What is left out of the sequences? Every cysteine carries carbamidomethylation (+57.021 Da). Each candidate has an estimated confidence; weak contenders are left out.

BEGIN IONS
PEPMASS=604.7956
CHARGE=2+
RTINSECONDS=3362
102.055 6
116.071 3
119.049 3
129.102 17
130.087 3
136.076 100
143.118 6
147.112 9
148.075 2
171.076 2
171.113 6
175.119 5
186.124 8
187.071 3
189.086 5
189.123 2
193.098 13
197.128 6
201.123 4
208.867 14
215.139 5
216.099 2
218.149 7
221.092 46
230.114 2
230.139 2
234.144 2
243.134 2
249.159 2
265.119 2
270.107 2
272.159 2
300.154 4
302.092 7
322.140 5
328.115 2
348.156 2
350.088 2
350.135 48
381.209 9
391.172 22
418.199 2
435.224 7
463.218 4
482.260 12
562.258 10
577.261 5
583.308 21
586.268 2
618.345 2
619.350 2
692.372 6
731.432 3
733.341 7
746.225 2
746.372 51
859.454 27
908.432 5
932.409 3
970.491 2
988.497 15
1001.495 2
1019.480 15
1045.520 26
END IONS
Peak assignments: immonium Y (136.076), y6 (746.372), b3 (350.135), b2 (221.092), y7 (859.454), y9 (1045.520), y5 (583.308), y1-H2O (129.102), y8 (988.497), a2 (193.098), y4 (482.260), y1 (147.112), y3 (381.209), y2 (218.149), a4 (435.224), immonium E (102.055), a3 (322.140), internal-EI-CO (215.139), internal-GEI (300.154), b4 (463.218), y2-NH3 (201.123), y1-NH3 (130.087), internal-GE (187.071), internal-EI (243.134), internal-YT (265.119), y8-H2O (970.491)
Best hit: YGEIYTTYAK, 99%
Modifications: none
Elemental formula: C57H81N11O18
Bonds covered: 9 of 9
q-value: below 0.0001
From protein: Lipid II isoglutaminyl synthase (glutamine-hydrolyzing) subunit MurT (murT, A0A3S6QPL6)
Order taken from the database: none

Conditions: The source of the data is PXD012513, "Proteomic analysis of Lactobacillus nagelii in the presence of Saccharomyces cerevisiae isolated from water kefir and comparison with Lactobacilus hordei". Sample details: organism: Liquorilactobacillus hordei; strain: TMW 1.1822; material: whole culture cells; treatment: none (single culture); time: 10 hour; medium: water kefir medium. Protein cleavage by trypsin. Peptides were fragmented with HCD and the spectra were recorded on Q Exactive HF.